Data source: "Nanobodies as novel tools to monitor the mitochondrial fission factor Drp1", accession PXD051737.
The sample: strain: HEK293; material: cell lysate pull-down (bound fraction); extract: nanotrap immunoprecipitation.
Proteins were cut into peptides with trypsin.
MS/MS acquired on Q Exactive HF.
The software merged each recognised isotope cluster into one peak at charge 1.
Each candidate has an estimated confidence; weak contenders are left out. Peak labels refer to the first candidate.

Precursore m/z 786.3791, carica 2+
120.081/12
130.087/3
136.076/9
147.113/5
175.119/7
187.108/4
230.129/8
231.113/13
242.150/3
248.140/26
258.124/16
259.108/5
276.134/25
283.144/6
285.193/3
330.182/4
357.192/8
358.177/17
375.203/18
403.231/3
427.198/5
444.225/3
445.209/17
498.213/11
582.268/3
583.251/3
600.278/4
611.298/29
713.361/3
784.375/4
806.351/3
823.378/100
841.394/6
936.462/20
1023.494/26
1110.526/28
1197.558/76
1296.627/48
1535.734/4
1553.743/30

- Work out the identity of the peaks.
  175.119: y1, 498.213: y3, 611.298: y4, 823.378: y6, 936.462: y7, 1023.494: y8, 1110.526: y9, 1197.558: y10, 1296.627: y11, 276.134: b2, 375.203: b3, 806.351: y6-NH3, 258.124: b2-H2O, 259.108: b2-NH3, 357.192: b3-H2O, 358.177: b3-NH3, 444.225: b4-H2O, 445.209: b4-NH3, 248.140: a2, 187.108: VS internal, 120.081: immonium F, 136.076: immonium Y

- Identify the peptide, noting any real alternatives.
  QFVSSSLPDIC(cam)YR
Conf.: 0.99

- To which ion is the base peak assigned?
  m/z 823.378 is assigned as y6, that is, the last 6 residues (PDICYR), charge 1+.

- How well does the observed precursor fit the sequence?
  m/z (calc) = 786.3798; error = -0.8 ppm.